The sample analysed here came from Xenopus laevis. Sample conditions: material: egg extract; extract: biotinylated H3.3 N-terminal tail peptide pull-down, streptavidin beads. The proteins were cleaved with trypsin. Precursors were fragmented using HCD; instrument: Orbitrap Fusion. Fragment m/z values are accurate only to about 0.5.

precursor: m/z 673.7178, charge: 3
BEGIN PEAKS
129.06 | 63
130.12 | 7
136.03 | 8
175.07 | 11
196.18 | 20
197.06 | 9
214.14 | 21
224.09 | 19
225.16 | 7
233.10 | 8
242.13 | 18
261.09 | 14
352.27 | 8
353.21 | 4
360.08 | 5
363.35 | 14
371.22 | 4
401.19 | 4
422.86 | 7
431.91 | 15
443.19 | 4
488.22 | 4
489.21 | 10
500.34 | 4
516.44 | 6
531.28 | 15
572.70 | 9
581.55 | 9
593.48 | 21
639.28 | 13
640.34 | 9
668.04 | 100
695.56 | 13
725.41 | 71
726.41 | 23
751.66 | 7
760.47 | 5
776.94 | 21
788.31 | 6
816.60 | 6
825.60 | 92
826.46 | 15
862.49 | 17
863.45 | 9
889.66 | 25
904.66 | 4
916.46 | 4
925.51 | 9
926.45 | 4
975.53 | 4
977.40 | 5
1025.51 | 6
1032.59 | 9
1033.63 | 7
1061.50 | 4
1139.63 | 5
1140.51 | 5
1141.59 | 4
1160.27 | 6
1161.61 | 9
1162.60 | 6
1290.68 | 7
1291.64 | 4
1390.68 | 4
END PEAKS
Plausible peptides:
1. QLKPYVEEGLHPQVIIR (prob. 0.99)
Mods: none; Elemental formula: C93H151N25O25; Theoretical neutral mass: 2018.1313 Da; Precursor mass error: +0.1 ppm; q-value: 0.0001
Interpreted peaks:
BEGIN PEAKS
129.06 | 63 [unknown]
130.12 | 7 [unknown]
136.03 | 8 [Imm-Y]
175.07 | 11 [y1]
196.18 | 20 [unknown]
197.06 | 9 [unknown]
214.14 | 21 [a2]
224.09 | 19 [b2-H2O]
225.16 | 7 [unknown]
233.10 | 8 [unknown]
242.13 | 18 [b2]
261.09 | 14 [unknown]
352.27 | 8 [b3-H2O]
353.21 | 4 [unknown]
360.08 | 5 [unknown]
363.35 | 14 [y6++]
371.22 | 4 [unknown]
401.19 | 4 [y3]
422.86 | 7 [unknown]
431.91 | 15 [y7++]
443.19 | 4 [unknown]
488.22 | 4 [y8++]
489.21 | 10 [unknown]
500.34 | 4 [y4]
516.44 | 6 [unknown]
531.28 | 15 [unknown]
572.70 | 9 [unknown]
581.55 | 9 [y10++]
593.48 | 21 [y15+++]
639.28 | 13 [b11-NH3++ or b11-H2O++]
640.34 | 9 [unknown]
668.04 | 100 [p-H2O+++]
695.56 | 13 [y12++]
725.41 | 71 [y6]
726.41 | 23 [y6 iso1]
751.66 | 7 [unknown]
760.47 | 5 [b13++]
776.94 | 21 [y13++]
788.31 | 6 [unknown]
816.60 | 6 [y14-H2O++]
825.60 | 92 [y14++]
826.46 | 15 [unknown]
862.49 | 17 [y7]
863.45 | 9 [y7 iso1]
889.66 | 25 [y15++]
904.66 | 4 [unknown]
916.46 | 4 [unknown]
925.51 | 9 [unknown]
926.45 | 4 [unknown]
975.53 | 4 [y8]
977.40 | 5 [unknown]
1025.51 | 6 [unknown]
1032.59 | 9 [y9]
1033.63 | 7 [y9 iso1]
1061.50 | 4 [unknown]
1139.63 | 5 [b10-H2O]
1140.51 | 5 [unknown]
1141.59 | 4 [unknown]
1160.27 | 6 [unknown]
1161.61 | 9 [y10]
1162.60 | 6 [y10 iso1]
1290.68 | 7 [y11]
1291.64 | 4 [y11 iso1]
1390.68 | 4 [unknown]
END PEAKS